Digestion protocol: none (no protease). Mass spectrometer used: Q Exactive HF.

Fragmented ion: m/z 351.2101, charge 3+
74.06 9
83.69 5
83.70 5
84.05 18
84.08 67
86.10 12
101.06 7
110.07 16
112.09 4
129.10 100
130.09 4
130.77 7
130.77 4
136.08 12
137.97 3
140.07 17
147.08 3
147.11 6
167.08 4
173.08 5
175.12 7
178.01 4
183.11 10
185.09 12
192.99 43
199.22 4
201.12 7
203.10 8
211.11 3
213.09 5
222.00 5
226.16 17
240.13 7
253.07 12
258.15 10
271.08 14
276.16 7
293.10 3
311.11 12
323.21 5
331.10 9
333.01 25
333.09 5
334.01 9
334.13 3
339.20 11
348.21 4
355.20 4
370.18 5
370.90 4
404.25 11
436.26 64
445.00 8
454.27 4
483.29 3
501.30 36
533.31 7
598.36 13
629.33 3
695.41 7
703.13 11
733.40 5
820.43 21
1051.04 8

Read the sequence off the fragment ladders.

The precursor ion (m/z 351.2101, charge 3+) has a neutral mass of 1050.608 Da.

With water plus a proton (19.018) as the starting point, the y ladder from the C-terminus reads:
y1 147.11: +128.09 = K
y2 276.16: +129.05 = E
y3 404.25: +128.09 = K
y4 501.30: +97.05 = P
y5 598.36: +97.06 = P
y6 695.41: +97.05 = P
Difference between MH+ and the last y ion: 356.21 = a gap, not read here

Together the steps give (356.21 Da)PPPKEK, with each open stretch written as its mass.

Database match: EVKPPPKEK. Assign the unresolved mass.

EVK accounts for the 356.21 gap (calc. 356.206).
The whole peptide comes to 1050.607 Da, against 1050.608 measured.

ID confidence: firm, 99%
Peak identities:
y_1-H2O	129.10
Imm-K-NH3	84.08
b_4-H2O	436.26
y_4	501.30
Imm-E-H2O	84.05
y_5	598.36
y_3	404.25
b_3-H2O	339.20
y_2-H2O	258.15
y_1^2+	74.06
y_2	276.16
y_6	695.41
a_2	201.12
b_5-H2O	533.31
y_1	147.11
int. KPP	323.21
b_4	454.27
int. PKE	355.20
y_1-NH3	130.09
y_6^2+	348.21
y_4-H2O	483.29
b_2-H2O	211.11